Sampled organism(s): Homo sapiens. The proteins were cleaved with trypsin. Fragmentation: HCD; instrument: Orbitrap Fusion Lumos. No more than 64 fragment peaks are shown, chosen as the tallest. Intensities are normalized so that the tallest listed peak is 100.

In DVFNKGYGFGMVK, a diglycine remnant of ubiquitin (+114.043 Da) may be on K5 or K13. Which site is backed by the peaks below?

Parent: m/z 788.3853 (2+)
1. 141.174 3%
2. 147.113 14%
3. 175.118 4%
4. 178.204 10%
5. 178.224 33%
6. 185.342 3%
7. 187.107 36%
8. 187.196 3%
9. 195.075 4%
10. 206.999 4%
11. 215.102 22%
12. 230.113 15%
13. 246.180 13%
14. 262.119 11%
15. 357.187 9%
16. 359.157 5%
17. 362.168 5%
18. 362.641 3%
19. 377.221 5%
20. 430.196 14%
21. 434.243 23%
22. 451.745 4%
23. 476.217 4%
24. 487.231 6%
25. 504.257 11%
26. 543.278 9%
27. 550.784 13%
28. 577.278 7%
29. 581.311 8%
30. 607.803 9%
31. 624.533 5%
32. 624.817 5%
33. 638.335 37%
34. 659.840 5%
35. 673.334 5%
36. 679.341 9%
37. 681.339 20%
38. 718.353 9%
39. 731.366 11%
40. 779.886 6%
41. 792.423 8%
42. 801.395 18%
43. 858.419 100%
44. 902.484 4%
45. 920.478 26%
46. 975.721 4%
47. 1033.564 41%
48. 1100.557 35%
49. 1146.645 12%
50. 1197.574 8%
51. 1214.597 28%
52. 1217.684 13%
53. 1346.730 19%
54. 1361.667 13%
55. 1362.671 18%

The observation of y4 at 434.243, y6 at 638.335 and y8 at 858.419 is consistent with K5 and inconsistent with K13. Site = K5; peptide = DVFNK(gg)GYGFGMVK.

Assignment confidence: almost certain
Explained peaks: 858.419 is y8, 638.335 is y6, 187.107 is a2, 1100.557 is y9, 1214.597 is y10, 434.243 is y4, 215.102 is b2, 681.339 is y11 2+, 1362.671 is y11 iso1, 801.395 is y7, 147.113 is y1, 246.180 is y2, 550.784 is y9 2+, 1361.667 is y11, 504.257 is internal FNK(gg), 262.119 is internal FN, 607.803 is y10 2+, 357.187 is internal NK(gg), 718.353 is b5, 1197.574 is y10-NH3, 581.311 is y5, 362.168 is b3, 377.221 is y3, 476.217 is b4